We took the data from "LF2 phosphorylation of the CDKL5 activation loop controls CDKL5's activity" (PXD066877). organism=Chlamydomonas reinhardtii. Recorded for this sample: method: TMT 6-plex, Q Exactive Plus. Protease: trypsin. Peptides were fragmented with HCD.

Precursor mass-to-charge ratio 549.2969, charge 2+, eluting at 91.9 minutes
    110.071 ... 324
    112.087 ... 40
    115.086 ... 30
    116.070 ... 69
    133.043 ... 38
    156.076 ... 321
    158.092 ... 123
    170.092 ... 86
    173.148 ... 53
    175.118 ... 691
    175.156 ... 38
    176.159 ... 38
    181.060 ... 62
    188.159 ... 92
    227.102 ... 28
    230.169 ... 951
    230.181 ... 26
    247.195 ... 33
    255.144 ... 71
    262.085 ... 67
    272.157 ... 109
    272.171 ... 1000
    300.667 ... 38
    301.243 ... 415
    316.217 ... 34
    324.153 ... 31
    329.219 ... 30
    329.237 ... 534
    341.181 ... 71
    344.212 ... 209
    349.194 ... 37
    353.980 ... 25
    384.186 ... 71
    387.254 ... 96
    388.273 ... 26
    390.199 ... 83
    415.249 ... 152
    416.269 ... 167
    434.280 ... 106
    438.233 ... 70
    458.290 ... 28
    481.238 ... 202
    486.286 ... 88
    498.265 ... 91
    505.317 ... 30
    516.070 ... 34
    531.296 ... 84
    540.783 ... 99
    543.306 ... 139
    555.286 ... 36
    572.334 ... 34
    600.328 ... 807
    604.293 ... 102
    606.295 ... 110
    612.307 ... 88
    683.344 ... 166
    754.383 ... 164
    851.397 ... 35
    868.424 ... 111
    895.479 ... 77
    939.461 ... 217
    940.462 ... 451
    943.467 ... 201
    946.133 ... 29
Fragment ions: 175.118: y1+ | 498.265: y4+ | 555.286: y5+ | 612.307: y6+ | 683.344: y7+ | 754.383: y8+ | 344.212: b1+ | 415.249: b2+ | 486.286: b3+ | 543.306: b4+ | 600.328: b5+ | 158.092: y1-NH3+ | 384.186: y3-NH3+ | 481.238: y4-NH3+ | 316.217: a1+ | 387.254: a2+ | 458.290: a3+ | 572.334: a5+ | 540.783: prec-NH3++ | 324.153: PPE internal | 112.087: immonium R-NH3 | 230.169: cleaved tag
Ranked matches:
* [+229.1629]-NAAGGPPER	99%
Modified residues: a TMT 6/10/11-plex tag on the N-terminus | Theoretical neutral mass: 1096.5828 Da | Mass error: -3.2 ppm | Intensity explained: 44% | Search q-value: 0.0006 | Source protein: Uncharacterized protein (CHLRE_03g206700v5, A0A2K3DZ22) | Location: 1228-1236 | Taxon: Chlamydomonas reinhardtii | Neutral mass: 1096.579 Da | Residues the ladder does not order: P6-E8